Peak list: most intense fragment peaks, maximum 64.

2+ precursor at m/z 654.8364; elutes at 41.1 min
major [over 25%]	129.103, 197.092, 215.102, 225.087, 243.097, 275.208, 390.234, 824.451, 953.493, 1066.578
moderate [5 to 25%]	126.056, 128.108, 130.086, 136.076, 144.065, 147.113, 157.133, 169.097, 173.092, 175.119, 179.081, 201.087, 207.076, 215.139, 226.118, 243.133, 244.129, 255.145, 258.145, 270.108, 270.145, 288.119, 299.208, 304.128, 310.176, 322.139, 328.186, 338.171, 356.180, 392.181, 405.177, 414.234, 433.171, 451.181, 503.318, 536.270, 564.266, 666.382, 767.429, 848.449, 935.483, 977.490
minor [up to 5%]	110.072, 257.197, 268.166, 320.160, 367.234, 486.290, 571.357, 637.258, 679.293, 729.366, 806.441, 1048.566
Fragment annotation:
y1 +K 147.113
y2 +K 275.208
y3 +D 390.234
y4 +I 503.318
y5 +Y 666.382
y6 +T 767.429
y7 +G 824.451
y8 +E 953.493
y9 +I 1066.578
b2 +(+42.01)-EA 243.097
b3 +I 356.180
y1-H2O 129.103
y1-NH3 130.086
y2-H2O 257.197
y4-NH3 486.290
y7-H2O 806.441
y8-H2O 935.483
y9-H2O 1048.566
b2-H2O 225.087
b3-H2O 338.171
a1 144.065
a2 215.102
a3 328.186
int(IE-CO) 215.139
int(IE) 243.133
int(DK) 244.129
int(EGT-H2O) 270.108
int(EGT) 288.119
int(GTY-H2O) 304.128
int(GTY) 322.139
int(YID) 392.181
int(EGTY) 451.181
Y immonium 136.076
ID: (+42.01)-EAIEGTYIDKK (prob. 0.99)
Formula: C58H93N13O21; Matched intensity: 73%; Bond coverage: 9 of 10; From protein: Small ribosomal subunit protein uS17 (RPS11, P62280); Protein's organism: Homo sapiens; Observed mass: 1307.658 Da

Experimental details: The sample comes from Homo sapiens. Sample details: clinical group: histologically normal; time: adult; material: adrenal gland; extract: SDS-PAGE gel protein fractionation; method: gel fractionation, LTQ Orbitrap Elite; fraction: 20. The protein sample was treated with trypsin for digestion. Fragmentation = HCD.